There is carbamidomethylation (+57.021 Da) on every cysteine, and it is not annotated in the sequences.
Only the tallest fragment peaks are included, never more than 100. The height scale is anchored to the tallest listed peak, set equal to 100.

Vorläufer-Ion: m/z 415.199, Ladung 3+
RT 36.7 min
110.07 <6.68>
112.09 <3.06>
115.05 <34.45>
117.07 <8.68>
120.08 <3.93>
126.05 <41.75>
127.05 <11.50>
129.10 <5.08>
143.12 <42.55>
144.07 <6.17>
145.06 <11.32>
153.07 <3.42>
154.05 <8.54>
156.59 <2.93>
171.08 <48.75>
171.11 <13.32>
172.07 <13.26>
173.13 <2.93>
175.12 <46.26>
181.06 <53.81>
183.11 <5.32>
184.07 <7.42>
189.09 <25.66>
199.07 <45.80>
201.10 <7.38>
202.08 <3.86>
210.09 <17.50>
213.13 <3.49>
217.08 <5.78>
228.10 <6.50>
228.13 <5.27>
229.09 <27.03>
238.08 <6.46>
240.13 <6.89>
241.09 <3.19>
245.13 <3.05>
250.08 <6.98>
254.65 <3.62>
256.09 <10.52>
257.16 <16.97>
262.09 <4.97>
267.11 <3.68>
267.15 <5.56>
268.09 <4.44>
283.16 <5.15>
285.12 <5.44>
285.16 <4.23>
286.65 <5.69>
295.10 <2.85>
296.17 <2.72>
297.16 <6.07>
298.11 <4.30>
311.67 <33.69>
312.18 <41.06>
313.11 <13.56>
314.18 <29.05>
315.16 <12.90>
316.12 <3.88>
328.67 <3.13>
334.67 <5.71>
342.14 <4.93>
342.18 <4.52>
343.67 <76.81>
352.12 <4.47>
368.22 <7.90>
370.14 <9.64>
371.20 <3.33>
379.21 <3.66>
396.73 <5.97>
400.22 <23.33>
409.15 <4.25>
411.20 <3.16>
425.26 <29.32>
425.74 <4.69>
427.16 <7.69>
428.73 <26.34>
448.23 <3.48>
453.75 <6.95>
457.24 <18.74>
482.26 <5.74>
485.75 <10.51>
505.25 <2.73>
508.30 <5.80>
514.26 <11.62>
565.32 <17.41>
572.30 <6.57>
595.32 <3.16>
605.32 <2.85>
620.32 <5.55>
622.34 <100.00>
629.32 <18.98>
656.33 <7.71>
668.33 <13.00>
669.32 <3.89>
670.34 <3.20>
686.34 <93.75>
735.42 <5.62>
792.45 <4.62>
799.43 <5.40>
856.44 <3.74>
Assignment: ESGGGGLGGM[+15.9949]LHR
Certainty: 99%
Mods: oxidation on M10; Molecular formula: C49H82N18O18S; Theoretical neutral mass: 1242.5775 Da
Fragment matches: {"y1": 175.12, "y2": 312.18, "y2^2": 156.59, "y3": 425.26, "y3^2": 213.13, "y4": 572.30, "y4^2": 286.65, "y5": 629.32, "y5^2": 315.16, "y6": 686.34, "y6^2": 343.67, "y7": 799.43, "y7^2": 400.22, "y8": 856.44, "y8^2": 428.73, "y9^2": 457.24, "y10^2": 485.75, "y11^2": 514.26, "b2": 217.08, "y4-64": 508.30, "y4-64^2": 254.65, "y5-64": 565.32, "y5-64^2": 283.16, "y6-64": 622.34, "y6-64^2": 311.67, "y7-64": 735.42, "y7-64^2": 368.22, "y8-64": 792.45, "y8-64^2": 396.73, "y10-64^2": 453.75, "y11-64^2": 482.26, "b2-18": 199.07, "b3-18": 256.09, "b4-18": 313.11, "b5-18": 370.14, "b6-18": 427.16, "a2": 189.09, "int. GG": 115.05, "int. SG-28": 117.07, "int. SG-18": 127.05, "int. GL-28": 143.12, "int. SG": 145.06, "int. GL": 171.11, "int. GGG": 172.07, "int. SGG-18": 184.07, "int. SGG": 202.08, "int. GGL": 228.13, "int. GGGG": 229.09, "int. GGM[+15.9949]": 262.09, "int. GGGL": 285.16, "immonium H": 110.07, "immonium R-17": 112.09}

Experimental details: The study tests bulk oilseed protein isolates from rapeseed, cottonseed and soybean as cheap replacements for recombinant albumin in serum-free media for bovine muscle stem cells. The isolates were characterized by shotgun proteomics to relate their protein composition to their function in culture. Conditions of this sample: organism: Brassica napus; material: rapeseed protein isolate; extract: alkaline extraction, acid precipitation, soluble at pH 7.2, ultrafiltration 3 kDa. Proteolysis: trypsin. MS instrument: Orbitrap Exploris 480 | fragmentation: HCD.